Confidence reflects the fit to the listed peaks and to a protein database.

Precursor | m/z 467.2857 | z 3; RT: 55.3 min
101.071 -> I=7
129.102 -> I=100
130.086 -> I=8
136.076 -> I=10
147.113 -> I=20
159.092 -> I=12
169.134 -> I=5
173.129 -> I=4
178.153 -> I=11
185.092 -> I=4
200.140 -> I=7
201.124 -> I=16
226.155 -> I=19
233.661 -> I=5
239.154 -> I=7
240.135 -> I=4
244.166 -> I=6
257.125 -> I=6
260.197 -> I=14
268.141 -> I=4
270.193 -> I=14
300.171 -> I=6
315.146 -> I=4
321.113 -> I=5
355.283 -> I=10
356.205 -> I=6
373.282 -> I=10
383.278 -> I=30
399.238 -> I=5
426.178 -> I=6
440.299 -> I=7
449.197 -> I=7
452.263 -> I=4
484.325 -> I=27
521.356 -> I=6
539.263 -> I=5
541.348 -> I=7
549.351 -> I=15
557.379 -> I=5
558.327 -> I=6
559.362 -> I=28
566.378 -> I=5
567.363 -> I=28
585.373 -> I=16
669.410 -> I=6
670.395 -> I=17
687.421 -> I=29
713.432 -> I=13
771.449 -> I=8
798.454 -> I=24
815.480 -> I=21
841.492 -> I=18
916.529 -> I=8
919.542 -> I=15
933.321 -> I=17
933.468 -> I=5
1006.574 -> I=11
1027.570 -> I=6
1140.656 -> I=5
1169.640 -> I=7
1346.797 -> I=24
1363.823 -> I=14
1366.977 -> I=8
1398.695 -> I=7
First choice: RLITTQQWLIK
Estimated confidence: 99%
Theoretical neutral mass: 1398.8347 Da
Error: +0.4 ppm
Matched intensity: 63%
Protein's organism: Homo sapiens
Precursor neutral mass: 1398.835 Da
Order taken from the database: R1-L2
Assigned peaks: 101.071 -> Imm-Q | 129.102 -> y1-H2O | 130.086 -> y1-NH3 | 147.113 -> y1 | 159.092 -> Imm-W | 233.661 -> b4-H2O^2+ | 257.125 -> internal QQ | 260.197 -> y2 | 270.193 -> b2 | 300.171 -> internal WL | 315.146 -> internal QW | 355.283 -> a3 | 373.282 -> y3 | 383.278 -> b3 | 484.325 -> b4 | 541.348 -> y4-H2O | 557.379 -> a5 | 559.362 -> y4 | 567.363 -> b5-H2O | 585.373 -> b5 | 670.395 -> y5-NH3 | 687.421 -> y5 | 713.432 -> b6 | 798.454 -> y6-NH3 | 815.480 -> y6 | 841.492 -> b7 | 916.529 -> y7 | 1027.570 -> b8 | 1140.656 -> b9

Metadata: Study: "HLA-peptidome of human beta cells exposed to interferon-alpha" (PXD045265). The origin of the sample is Homo sapiens. Sample details: strain: ECN90 beta-cell line; material: pancreatic beta cells; treatment: interferon-alpha; fraction: odd HPLC fractions pool. There was no protease digestion in this experiment. Run on Q Exactive HF.